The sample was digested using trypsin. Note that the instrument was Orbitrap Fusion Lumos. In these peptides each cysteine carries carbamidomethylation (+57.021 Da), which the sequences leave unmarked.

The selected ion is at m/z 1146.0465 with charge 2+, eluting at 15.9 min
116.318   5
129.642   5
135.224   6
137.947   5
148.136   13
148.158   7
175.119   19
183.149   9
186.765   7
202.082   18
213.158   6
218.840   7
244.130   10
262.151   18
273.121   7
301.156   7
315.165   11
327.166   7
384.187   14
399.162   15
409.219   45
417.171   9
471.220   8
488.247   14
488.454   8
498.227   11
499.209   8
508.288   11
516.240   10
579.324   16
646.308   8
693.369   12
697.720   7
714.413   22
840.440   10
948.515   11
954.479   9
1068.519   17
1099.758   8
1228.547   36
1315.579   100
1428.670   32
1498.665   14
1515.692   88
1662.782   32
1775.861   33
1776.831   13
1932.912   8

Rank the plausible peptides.
- NSASGVLFSLSCNNFNAVFSR, high

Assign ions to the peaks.
m/z 175.119: y1
m/z 202.082: b2
m/z 213.158: int(VL)
m/z 244.130: int(SGV)
m/z 262.151: y2
m/z 273.121: b3
m/z 315.165: int(ASGV)
m/z 399.162: b5-H2O
m/z 409.219: y3
m/z 417.171: b5
m/z 488.247: a6
m/z 498.227: b6-H2O
m/z 499.209: b6-NH3
m/z 508.288: y4
m/z 516.240: b6
m/z 579.324: y5
m/z 693.369: y6
m/z 840.440: y7
m/z 954.479: y8
m/z 1068.519: y9
m/z 1228.547: y10
m/z 1315.579: y11
m/z 1428.670: y12
m/z 1498.665: y13-NH3
m/z 1515.692: y13
m/z 1662.782: y14
m/z 1775.861: y15

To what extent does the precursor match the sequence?
Theoretical m/z 1146.0473; mass error -0.7 ppm.

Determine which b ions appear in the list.
b2, b3, b5 and b6.

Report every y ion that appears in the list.
y1, y2, y3, y4, y5, y6, y7, y8, y9, y10, y11, y12, y13, y14 and y15.

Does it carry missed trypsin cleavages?
Missed cleavages: none.